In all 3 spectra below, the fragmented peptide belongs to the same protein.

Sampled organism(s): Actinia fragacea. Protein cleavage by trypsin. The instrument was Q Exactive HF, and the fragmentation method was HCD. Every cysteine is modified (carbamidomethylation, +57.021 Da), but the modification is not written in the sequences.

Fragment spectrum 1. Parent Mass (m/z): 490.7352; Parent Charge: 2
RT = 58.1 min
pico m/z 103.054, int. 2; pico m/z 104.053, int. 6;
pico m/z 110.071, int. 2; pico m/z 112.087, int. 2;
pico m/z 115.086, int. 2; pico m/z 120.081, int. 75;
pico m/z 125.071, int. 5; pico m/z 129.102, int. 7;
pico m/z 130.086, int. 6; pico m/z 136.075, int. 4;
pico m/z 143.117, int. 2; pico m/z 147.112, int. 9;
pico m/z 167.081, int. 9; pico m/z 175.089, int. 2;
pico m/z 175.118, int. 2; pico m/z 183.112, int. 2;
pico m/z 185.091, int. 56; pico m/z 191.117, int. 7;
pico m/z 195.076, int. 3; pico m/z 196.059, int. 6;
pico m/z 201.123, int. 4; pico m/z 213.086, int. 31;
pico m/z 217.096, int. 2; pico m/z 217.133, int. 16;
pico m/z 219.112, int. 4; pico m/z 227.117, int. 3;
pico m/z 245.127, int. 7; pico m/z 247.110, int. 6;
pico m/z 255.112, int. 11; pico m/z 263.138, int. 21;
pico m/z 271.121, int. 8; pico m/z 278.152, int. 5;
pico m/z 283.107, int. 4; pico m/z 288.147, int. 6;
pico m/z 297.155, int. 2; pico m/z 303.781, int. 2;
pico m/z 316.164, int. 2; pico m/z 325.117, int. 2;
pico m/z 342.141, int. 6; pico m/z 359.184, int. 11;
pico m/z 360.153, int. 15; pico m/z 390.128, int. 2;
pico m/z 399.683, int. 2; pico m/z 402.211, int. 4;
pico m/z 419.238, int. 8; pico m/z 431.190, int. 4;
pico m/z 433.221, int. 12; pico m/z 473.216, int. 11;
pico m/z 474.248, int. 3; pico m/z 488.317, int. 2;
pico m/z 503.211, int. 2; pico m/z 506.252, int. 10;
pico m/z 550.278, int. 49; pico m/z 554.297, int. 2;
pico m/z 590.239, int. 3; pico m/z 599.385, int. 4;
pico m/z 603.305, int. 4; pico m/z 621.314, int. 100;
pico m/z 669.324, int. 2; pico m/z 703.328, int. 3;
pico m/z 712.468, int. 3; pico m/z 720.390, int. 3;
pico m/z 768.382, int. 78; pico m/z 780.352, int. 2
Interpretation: DPFAMRPF (99%)
Labelled peaks:
m/z 104.053: imm. M
m/z 112.087: imm. R-NH3
m/z 120.081: imm. F
m/z 185.091: a2
m/z 191.117: FA-CO internal
m/z 195.076: b2-H2O
m/z 213.086: b2
m/z 219.112: FA internal
m/z 245.127: y2-H2O
m/z 263.138: y2
m/z 288.147: MR internal
m/z 316.164: PFA internal
m/z 342.141: b3-H2O
m/z 359.184: AMR internal
m/z 360.153: b3
m/z 399.683: b7-NH3++
m/z 402.211: y3-NH3
m/z 419.238: y3
m/z 431.190: b4
m/z 433.221: y7++
m/z 506.252: FAMR internal
m/z 550.278: y4
m/z 603.305: PFAMR internal
m/z 621.314: y5
m/z 768.382: y6

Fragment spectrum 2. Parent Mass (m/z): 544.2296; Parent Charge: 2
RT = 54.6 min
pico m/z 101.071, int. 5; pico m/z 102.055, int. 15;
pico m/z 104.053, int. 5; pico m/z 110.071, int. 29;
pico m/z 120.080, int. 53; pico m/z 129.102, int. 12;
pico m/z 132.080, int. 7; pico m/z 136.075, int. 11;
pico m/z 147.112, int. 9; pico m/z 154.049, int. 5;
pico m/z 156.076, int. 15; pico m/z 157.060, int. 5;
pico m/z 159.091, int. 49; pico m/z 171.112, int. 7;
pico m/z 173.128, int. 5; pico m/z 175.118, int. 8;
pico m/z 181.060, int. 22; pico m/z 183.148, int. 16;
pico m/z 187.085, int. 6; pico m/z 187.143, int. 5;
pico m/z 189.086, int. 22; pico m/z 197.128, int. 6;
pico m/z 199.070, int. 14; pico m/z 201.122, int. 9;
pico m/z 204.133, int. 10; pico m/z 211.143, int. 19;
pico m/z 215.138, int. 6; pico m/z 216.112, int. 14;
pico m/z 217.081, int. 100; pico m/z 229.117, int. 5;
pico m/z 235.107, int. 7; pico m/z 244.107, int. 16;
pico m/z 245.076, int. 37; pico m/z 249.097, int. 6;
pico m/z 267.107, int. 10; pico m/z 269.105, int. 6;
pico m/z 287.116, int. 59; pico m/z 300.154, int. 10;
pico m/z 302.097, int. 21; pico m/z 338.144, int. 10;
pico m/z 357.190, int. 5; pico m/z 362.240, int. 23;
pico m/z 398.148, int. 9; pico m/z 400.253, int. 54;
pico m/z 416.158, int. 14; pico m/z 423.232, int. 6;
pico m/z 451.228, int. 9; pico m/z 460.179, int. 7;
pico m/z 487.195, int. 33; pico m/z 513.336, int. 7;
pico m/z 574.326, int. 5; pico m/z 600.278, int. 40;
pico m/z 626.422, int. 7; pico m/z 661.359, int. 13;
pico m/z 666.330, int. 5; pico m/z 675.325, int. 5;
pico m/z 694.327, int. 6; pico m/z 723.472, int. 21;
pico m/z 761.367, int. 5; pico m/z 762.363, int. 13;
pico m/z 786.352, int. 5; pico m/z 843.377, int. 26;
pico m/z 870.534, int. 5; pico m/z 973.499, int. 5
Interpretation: DEGWLAEHM (99%)
Labelled peaks:
m/z 102.055: imm. E
m/z 104.053: imm. M
m/z 110.071: imm. H
m/z 159.091: imm. W
m/z 216.112: GW-CO internal
m/z 217.081: a2
m/z 244.107: GW internal
m/z 245.076: b2
m/z 249.097: EH-H2O internal
m/z 267.107: EH internal
m/z 269.105: y2-H2O
m/z 287.116: y2
m/z 302.097: b3
m/z 338.144: AEH internal
m/z 357.190: GWL internal
m/z 398.148: y3-H2O
m/z 416.158: y3
m/z 451.228: LAEH internal
m/z 487.195: y4
m/z 600.278: y5
m/z 786.352: y6
m/z 843.377: y7

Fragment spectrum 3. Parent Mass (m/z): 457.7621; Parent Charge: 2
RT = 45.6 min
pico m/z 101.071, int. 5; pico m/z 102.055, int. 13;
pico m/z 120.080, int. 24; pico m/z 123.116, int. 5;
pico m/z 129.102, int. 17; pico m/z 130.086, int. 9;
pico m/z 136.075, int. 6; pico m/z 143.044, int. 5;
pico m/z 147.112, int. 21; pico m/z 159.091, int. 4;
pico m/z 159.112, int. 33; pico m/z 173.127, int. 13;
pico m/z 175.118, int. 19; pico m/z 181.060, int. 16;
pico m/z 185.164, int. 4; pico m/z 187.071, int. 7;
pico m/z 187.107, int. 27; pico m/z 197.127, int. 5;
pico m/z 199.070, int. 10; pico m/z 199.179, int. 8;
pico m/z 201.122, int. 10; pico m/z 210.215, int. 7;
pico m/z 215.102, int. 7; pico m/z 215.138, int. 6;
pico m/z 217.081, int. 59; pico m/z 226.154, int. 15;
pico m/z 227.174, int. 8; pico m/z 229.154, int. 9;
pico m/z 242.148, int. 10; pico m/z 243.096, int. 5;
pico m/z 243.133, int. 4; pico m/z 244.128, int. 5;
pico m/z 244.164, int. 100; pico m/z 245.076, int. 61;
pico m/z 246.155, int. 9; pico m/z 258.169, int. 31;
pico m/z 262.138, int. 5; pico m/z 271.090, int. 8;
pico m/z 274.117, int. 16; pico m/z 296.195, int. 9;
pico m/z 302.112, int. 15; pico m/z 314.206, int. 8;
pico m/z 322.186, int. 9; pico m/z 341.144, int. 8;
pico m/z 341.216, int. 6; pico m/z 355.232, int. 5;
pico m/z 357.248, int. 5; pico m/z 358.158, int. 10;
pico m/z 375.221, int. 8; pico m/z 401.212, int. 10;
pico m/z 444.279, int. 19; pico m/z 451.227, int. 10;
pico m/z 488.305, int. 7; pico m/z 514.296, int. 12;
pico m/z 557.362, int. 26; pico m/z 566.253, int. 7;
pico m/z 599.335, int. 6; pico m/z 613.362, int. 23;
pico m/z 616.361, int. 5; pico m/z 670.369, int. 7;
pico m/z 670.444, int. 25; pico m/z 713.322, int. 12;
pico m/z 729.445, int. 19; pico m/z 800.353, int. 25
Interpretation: DELLSIPK (99%)
Labelled peaks:
m/z 102.055: imm. E
m/z 129.102: y1-H2O
m/z 130.086: y1-NH3
m/z 147.112: y1
m/z 217.081: a2
m/z 226.154: y2-H2O
m/z 244.164: y2
m/z 245.076: b2
m/z 296.195: LLS-H2O internal
m/z 314.206: LLS internal
m/z 357.248: y3
m/z 358.158: b3
m/z 444.279: y4
m/z 557.362: y5
m/z 670.444: y6

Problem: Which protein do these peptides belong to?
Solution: phosphoenolpyruvate carboxykinase (GTP) (LOC116303070, A0A6P8IMW7, Actinia tenebrosa).

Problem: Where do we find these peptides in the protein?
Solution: DEGWLAEHM (280-288), DPFAMRPF (500-507), DELLSIPK (596-603).

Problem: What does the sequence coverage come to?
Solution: 25 of 644 residues; coverage 4%.